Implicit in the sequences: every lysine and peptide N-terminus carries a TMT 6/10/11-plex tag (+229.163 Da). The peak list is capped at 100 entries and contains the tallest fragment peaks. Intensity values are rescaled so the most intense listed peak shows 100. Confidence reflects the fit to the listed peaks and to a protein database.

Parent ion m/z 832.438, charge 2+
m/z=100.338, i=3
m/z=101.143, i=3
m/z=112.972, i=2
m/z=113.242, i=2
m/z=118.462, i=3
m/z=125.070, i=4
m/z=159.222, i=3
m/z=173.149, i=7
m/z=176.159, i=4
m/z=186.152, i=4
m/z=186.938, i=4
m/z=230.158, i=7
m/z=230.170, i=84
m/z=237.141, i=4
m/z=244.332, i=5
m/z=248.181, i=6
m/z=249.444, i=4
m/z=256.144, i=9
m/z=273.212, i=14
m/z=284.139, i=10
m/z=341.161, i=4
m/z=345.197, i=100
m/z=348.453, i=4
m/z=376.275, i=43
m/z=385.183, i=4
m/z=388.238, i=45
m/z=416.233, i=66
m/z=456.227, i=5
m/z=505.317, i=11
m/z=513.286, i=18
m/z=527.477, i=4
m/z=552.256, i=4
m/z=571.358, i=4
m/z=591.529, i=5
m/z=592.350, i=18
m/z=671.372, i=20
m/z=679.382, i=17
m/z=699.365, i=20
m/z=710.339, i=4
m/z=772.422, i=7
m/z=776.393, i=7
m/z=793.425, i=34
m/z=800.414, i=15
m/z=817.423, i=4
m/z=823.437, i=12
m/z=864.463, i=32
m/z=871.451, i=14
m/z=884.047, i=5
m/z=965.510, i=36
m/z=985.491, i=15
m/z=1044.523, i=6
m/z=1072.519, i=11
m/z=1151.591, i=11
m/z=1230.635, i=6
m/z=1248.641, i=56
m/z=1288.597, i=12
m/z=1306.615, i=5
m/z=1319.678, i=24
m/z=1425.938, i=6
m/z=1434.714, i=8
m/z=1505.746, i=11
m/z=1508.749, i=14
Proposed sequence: DAPWTANSSEK [secure]
Formula: C67[13C]8H116N16[15N]2O24; Monoisotopic mass: 1662.8619 Da; Matched intensity: 82%; Bond coverage: 10 of 10; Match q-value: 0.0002; Protein match: Vigilin (HDLBP, A0A8P0TEX9); Organism: Canis lupus; Measured neutral mass: 1662.861 Da
Assigned peaks: 230.17 cleaved tag, 256.14 internal PW-CO, 284.14 internal PW, 345.20 b1, 376.28 y1, 388.24 a2, 416.23 b2, 456.23 internal APWT, 505.32 y2, 513.29 b3, 592.35 y3, 671.37 a4, 679.38 y4, 699.37 b4, 772.42 a5, 776.39 y5-NH3, 793.43 y5, 800.41 b5, 823.44 p-H2O 2+, 864.46 y6, 871.45 b6, 965.51 y7, 985.49 b7, 1044.52 a8, 1072.52 b8, 1151.59 y8, 1230.64 y9-H2O, 1248.64 y9, 1288.60 b10, 1319.68 y10

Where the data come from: Origin (species): Canis lupus familiaris. Conditions of this sample: strain: MDCK-II. Digestion of the proteins employed trypsin. MS/MS acquired on Orbitrap Fusion Lumos.